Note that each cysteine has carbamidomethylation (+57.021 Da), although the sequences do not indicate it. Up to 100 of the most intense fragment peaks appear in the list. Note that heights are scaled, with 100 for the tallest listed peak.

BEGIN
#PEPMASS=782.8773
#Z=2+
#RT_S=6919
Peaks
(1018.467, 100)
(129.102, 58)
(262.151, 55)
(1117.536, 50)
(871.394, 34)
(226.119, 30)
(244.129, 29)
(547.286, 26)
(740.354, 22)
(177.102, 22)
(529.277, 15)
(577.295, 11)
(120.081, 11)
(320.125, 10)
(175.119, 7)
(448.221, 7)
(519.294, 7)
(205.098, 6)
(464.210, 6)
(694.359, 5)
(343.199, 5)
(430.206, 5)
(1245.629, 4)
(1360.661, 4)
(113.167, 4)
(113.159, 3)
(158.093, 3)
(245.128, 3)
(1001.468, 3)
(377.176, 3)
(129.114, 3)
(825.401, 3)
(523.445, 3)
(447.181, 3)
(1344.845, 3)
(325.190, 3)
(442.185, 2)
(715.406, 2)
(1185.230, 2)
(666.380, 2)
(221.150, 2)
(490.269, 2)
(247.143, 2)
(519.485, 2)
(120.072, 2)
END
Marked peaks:
y(1)	175.119
y(2)	262.151
y(3)	377.176
y(4)	464.210
y(5)	577.295
y(6)	740.354
y(7)	871.394
y(8)	1018.467
y(9)	1117.536
y(10)	1245.629
y(11)	1360.661
b(2)	205.098
b(3)	320.125
b(4)	448.221
b(5)	547.286
b(6)	694.359
b(7)	825.401
y(1)-NH3	158.093
y(2)-NH3	245.128
y(4)-NH3	447.181
b(4)-H2O	430.206
b(5)-H2O	529.277
a(2)	177.102
a(5)	519.294
int DK	244.129
int VF	247.143
int DKV	343.199
int FDKV	490.269
F immonium	120.081
R immonium	129.114
Hits:
* GFDKVFMYLSDSR (prob. 99%)
Mods: none
Mass error: +0.6 ppm
Matched intensity: 79%
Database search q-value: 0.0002
Protein: Uromodulin (UMOD, P07911)
Species: Homo sapiens
Stretches of unproven order: G1-F2

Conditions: The sample originates from Homo sapiens. Sample conditions: material: urine; method: Orbitrap Exploris 480, FAIMS 3 compensation voltages, 180 min gradient. Digestion: trypsin. Tandem mass spectra were obtained by HCD.